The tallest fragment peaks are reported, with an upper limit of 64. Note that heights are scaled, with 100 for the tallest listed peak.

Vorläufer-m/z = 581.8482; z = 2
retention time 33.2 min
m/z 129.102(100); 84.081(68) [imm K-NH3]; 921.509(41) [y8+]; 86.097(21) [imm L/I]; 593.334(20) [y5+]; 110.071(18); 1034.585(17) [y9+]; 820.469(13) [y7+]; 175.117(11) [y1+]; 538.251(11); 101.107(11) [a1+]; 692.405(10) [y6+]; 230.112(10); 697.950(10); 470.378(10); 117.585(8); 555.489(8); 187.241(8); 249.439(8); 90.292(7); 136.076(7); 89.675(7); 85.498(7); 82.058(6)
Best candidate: KITQVAVTFR (confidence 0.99)
Molecular formula: C53H91N15O14
Calculated mass: 1161.6870 Da
Precursor mass error: -4.4 ppm
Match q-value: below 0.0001
Source protein: Glucose-6-phosphate 1-dehydrogenase (zwf2, A0A0K2GC32)
Protein's organism: Nitrospira moscoviensis
Measured neutral mass: 1161.682 Da

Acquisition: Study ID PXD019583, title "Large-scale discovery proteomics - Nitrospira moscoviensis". The specimen is from Nitrospira moscoviensis. Conditions of this sample: run type: fraction series; strain: M-1; genome: NZ_CP011801.1; material: cells; medium: NOB mineral salts medium with nitrite; setting: membrane bioreactor, steady state; extract: soluble protein fraction, high pH reversed-phase fractionated; fraction: high pH fraction 6. Digestion enzyme: trypsin. Mass spectrometer: Q Exactive.